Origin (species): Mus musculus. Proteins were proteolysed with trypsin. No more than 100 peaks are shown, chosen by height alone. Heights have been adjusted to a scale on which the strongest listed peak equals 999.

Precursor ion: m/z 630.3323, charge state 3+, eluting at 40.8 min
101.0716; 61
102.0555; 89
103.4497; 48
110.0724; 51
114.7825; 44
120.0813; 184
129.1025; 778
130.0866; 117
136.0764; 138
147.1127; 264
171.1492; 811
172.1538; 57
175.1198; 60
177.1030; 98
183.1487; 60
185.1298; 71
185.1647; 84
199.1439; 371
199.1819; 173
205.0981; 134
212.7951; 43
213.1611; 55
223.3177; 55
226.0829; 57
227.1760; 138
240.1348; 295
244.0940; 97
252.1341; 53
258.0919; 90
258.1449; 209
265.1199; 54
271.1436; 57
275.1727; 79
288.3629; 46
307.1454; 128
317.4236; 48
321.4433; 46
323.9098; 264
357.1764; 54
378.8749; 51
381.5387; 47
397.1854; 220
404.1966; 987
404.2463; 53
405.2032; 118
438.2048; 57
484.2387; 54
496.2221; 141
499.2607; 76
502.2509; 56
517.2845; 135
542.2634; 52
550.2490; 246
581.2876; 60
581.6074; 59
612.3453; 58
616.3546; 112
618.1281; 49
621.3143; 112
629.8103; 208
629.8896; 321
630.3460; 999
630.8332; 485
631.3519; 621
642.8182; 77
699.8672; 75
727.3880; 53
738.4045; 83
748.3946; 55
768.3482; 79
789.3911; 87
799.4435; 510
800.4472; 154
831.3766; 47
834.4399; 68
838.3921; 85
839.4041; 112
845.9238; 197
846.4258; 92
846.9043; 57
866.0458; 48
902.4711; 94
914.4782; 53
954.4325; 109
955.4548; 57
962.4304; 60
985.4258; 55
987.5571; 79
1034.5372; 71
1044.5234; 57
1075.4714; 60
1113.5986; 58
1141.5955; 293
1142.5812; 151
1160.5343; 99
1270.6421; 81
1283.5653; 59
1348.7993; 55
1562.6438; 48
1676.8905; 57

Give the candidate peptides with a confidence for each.
1. VVYEKEPGEELVIPC[+57.0215]K: 90%

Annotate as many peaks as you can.
102.0555 (imm E), 129.1025 (y1-H2O), 130.0866 (y1-NH3), 136.0764 (imm Y), 147.1127 (y1), 171.1492 (a2), 172.1538 (a2 isotope), 199.1439 (b2), 307.1454 (y2), 404.1966 (y3), 405.2032 (y3 isotope), 484.2387 (internal EKEP), 517.2845 (y4), 550.2490 (internal YEKE), 616.3546 (y5), 699.8672 (y12++), 748.3946 (b6), 845.9238 (y14++), 846.4258 (y14++ isotope), 902.4711 (b8), 1044.5234 (y9), 1141.5955 (y10), 1160.5343 (b10), 1270.6421 (y11)